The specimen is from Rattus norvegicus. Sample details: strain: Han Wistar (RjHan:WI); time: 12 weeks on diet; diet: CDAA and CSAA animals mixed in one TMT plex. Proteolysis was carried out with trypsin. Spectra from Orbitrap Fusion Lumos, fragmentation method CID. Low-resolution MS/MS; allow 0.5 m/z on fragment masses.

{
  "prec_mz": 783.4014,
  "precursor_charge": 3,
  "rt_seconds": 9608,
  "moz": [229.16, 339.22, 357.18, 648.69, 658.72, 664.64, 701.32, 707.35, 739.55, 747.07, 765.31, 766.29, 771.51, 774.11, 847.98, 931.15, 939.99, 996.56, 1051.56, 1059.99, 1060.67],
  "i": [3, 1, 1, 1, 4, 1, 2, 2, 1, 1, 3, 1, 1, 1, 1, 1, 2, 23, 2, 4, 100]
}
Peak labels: 229.16 is y2 | 1051.56 is b18-18^2 | 1060.67 is b18^2
Candidate peptides:
  (tmt)-QSPVDIDTGTAQHDPSLQPL [60%]
Precursor neutral mass: 2347.182 Da